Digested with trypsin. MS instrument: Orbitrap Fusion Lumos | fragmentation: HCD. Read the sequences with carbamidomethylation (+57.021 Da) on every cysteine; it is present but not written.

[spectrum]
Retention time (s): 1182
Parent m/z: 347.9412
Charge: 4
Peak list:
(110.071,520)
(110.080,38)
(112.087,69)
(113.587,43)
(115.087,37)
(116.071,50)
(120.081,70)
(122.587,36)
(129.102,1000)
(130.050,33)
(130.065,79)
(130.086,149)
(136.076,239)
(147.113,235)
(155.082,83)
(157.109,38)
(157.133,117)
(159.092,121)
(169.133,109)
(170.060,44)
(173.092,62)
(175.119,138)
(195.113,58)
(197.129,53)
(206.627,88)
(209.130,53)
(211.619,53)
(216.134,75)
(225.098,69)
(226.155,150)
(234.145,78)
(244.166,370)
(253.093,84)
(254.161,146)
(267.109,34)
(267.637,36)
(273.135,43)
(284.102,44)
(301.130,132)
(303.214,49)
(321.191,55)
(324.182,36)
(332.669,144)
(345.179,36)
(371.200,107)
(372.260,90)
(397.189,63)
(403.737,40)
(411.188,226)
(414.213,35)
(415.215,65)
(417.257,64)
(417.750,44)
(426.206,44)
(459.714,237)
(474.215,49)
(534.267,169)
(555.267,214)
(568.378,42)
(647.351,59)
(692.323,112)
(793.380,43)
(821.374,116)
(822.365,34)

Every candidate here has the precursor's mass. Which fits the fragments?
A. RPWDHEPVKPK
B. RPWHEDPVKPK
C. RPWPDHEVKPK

A fits best.

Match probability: 0.99
Peak annotations:
Imm-H	110.071
Imm-R-NH3	112.087
y2++	122.587
y1-H2O	129.102
y1-NH3	130.086
y1	147.113
Imm-W	159.092
b3-H2O++	211.619
y2-H2O	226.155
y2	244.166
b2	254.161
y3	372.260
b6++	411.188
y7++	417.750
b7++	459.714
b4	555.267
y5	568.378
b5	692.323
b6	821.374